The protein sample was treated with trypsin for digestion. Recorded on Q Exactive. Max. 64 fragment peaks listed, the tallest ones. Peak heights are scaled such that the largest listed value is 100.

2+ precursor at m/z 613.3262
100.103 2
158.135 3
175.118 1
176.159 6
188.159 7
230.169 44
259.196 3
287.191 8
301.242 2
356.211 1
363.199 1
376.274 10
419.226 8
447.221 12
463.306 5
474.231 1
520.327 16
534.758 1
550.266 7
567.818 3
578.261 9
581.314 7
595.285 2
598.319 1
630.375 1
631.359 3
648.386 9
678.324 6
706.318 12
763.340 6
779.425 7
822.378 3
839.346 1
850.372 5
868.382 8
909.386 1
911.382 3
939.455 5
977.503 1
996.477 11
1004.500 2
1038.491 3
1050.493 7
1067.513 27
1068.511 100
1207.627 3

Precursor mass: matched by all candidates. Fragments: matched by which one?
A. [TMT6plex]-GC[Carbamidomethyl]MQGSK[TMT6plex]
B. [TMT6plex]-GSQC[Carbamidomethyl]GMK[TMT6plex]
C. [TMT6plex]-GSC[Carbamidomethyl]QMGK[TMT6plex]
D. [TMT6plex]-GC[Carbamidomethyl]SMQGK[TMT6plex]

A, [TMT6plex]-GC[Carbamidomethyl]MQGSK[TMT6plex].

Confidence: almost certain, 99%
Fragment matches:
  376.274 y1+
  463.306 y2+
  520.327 y3+
  648.386 y4+
  779.425 y5+
  939.455 y6+
  287.191 b1+
  447.221 b2+
  578.261 b3+
  706.318 b4+
  763.340 b5+
  850.372 b6+
  630.375 y4-H2O+
  631.359 y4-NH3+
  259.196 a1+
  419.226 a2+
  550.266 a3+
  678.324 a4+
  822.378 a6+
  230.169 cleaved tag